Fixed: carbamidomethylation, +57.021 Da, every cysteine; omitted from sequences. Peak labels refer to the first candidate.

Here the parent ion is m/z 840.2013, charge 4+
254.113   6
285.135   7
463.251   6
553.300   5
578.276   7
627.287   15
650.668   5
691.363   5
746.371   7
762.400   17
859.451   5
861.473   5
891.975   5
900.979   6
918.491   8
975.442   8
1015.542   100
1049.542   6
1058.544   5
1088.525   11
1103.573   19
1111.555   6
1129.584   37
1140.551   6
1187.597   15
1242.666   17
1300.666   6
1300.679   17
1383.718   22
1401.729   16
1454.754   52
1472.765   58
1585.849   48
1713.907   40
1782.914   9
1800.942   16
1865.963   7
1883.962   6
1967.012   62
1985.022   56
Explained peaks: 463.251 y4+; 578.276 y5+ +D; 691.363 y6+ +L; 762.400 y7+ +A; 861.473 y8+ +V; 918.491 y9+ +G; 1015.542 y10+ +P; 1129.584 y11+ +N; 1242.666 y12+ +L; 285.135 b2+ +HF; 627.287 b5+ +IND; 975.442 b8+ +PNH; 1088.525 b9+ +L; 1187.597 b10+ +V; 1300.679 b11+ +L; 1401.729 b12+ +T; 1472.765 b13+ +A; 1585.849 b14+ +L; 1713.907 b15+ +Q; 1800.942 b16+ +S; 900.979 b16++; 1383.718 b12-H2O+; 1454.754 b13-H2O+; 1782.914 b16-H2O+; 891.975 b16-H2O++; 1883.962 b17-H2O+; 1985.022 b18-H2O+; 553.300 internal-PGVALD
Matches: {"HFINDPNHLVLTALQSTTLLNPGVALDTTNK": "secure"}
Modified residues: none
Elemental formula: C149H241N41O47
Error: +1.0 ppm
Intensity explained: 82%
Protein match: Dihydroxyacetone kinase (SMACR_02626, A0A8S9A4M4)
Protein positions: 5-35
Protein's organism: Sordaria macrospora
Measured neutral mass: 3356.776 Da
Stretches of unproven order: H1-F2, I3-D5, P6-H8, T17-L19, T28-K31

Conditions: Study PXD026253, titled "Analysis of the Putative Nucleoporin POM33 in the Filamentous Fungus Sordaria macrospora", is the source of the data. The sample derives from Sordaria macrospora. Conditions of this sample: material: mycelium; medium: biomalt maize medium (BMM), liquid; time: 3 days growth; extract: anti-TagRFP-T pulldown, in-gel tryptic digest. The digesting enzyme was trypsin. Data acquired on Q Exactive HF. Where isotope peaks gave a fragment's charge, it was converted to its singly charged m/z.